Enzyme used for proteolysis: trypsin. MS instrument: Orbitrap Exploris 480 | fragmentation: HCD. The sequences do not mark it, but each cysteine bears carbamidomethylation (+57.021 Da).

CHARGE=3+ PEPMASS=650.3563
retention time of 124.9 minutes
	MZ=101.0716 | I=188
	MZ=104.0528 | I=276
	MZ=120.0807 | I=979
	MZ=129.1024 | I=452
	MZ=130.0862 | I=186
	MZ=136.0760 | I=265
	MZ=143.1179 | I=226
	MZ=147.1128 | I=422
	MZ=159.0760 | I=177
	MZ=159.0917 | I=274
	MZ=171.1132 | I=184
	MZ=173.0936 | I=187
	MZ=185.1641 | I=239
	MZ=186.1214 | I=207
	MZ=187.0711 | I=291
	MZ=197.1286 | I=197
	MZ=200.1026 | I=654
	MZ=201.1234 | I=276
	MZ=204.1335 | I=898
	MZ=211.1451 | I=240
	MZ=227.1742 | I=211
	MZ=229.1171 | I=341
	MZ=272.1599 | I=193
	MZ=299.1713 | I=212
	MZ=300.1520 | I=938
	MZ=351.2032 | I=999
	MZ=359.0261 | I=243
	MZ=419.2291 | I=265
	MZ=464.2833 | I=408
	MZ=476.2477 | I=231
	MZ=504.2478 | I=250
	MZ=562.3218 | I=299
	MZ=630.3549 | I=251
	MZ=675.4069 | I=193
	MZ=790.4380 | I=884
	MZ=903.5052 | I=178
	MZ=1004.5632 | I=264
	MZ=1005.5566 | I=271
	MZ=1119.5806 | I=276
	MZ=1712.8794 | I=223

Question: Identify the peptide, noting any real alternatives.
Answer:
1) AQVFSALIDTIDLSQLSK: 0.99

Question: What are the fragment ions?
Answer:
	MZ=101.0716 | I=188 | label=imm Q
	MZ=104.0528 | I=276 | label=unknown
	MZ=120.0807 | I=979 | label=imm F
	MZ=129.1024 | I=452 | label=y1-H2O
	MZ=130.0862 | I=186 | label=y1-NH3
	MZ=136.0760 | I=265 | label=unknown
	MZ=143.1179 | I=226 | label=unknown
	MZ=147.1128 | I=422 | label=y1
	MZ=159.0760 | I=177 | label=unknown
	MZ=159.0917 | I=274 | label=unknown
	MZ=171.1132 | I=184 | label=unknown
	MZ=173.0936 | I=187 | label=unknown
	MZ=185.1641 | I=239 | label=unknown
	MZ=186.1214 | I=207 | label=unknown
	MZ=187.0711 | I=291 | label=unknown
	MZ=197.1286 | I=197 | label=unknown
	MZ=200.1026 | I=654 | label=b2
	MZ=201.1234 | I=276 | label=unknown
	MZ=204.1335 | I=898 | label=unknown
	MZ=211.1451 | I=240 | label=unknown
	MZ=227.1742 | I=211 | label=unknown
	MZ=229.1171 | I=341 | label=unknown
	MZ=272.1599 | I=193 | label=int. SAL
	MZ=299.1713 | I=212 | label=b3
	MZ=300.1520 | I=938 | label=unknown
	MZ=351.2032 | I=999 | label=unknown
	MZ=359.0261 | I=243 | label=unknown
	MZ=419.2291 | I=265 | label=int. FSAL
	MZ=464.2833 | I=408 | label=unknown
	MZ=476.2477 | I=231 | label=unknown
	MZ=504.2478 | I=250 | label=unknown
	MZ=562.3218 | I=299 | label=y5
	MZ=630.3549 | I=251 | label=unknown
	MZ=675.4069 | I=193 | label=y6
	MZ=790.4380 | I=884 | label=y7
	MZ=903.5052 | I=178 | label=y8
	MZ=1004.5632 | I=264 | label=y9
	MZ=1005.5566 | I=271 | label=unknown
	MZ=1119.5806 | I=276 | label=y10
	MZ=1712.8794 | I=223 | label=unknown

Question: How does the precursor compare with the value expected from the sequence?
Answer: The theoretical m/z is 650.3578, which gives an error of -2.4 ppm.

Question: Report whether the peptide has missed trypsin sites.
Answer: No site was missed.

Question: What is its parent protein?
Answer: Component of pilus (cpaF, Q1MMU6, Rhizobium johnstonii), residues 72 to 89; it is shared, with other genes numbering 16.

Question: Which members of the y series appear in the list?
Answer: y1, y5, y6, y7, y8, y9 and y10.